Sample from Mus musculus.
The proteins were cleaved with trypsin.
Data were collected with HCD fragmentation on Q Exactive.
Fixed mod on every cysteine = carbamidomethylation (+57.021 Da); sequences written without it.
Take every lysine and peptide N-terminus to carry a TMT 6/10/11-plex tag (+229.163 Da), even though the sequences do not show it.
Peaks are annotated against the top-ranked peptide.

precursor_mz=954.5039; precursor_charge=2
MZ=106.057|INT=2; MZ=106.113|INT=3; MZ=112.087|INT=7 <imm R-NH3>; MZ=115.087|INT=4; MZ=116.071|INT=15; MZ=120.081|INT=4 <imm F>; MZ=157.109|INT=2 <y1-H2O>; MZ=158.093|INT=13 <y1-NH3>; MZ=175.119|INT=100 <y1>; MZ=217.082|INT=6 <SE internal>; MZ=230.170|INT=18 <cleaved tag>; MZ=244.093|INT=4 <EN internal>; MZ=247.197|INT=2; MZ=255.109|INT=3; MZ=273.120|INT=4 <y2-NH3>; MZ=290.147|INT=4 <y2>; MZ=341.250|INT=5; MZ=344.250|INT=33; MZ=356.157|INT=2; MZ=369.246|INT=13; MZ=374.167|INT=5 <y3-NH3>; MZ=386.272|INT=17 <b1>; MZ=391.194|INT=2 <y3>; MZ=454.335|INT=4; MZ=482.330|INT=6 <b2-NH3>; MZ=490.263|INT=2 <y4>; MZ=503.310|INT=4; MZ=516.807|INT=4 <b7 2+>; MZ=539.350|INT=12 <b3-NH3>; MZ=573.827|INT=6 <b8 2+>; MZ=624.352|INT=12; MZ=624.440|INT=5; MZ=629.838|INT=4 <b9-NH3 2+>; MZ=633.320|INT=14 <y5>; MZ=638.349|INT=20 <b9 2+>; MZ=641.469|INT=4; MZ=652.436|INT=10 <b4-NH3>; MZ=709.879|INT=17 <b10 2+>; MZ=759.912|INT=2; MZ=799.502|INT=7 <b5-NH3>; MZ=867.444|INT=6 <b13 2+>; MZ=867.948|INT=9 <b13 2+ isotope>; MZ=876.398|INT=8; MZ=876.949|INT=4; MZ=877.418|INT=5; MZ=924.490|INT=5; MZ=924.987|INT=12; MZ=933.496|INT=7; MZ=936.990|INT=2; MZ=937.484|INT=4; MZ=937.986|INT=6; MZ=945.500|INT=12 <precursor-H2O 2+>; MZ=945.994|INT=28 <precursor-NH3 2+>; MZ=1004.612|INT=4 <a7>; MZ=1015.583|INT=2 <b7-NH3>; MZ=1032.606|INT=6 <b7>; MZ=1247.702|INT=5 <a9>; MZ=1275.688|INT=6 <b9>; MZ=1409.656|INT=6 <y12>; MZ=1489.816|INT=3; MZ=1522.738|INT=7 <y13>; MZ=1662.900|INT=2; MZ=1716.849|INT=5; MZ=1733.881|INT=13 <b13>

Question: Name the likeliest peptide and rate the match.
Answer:
- RIGIFSENEE(+14.02)VTDR [high]

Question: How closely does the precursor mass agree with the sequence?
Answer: The calculated m/z equals 954.5048; accordingly, the error equals -1.0 ppm.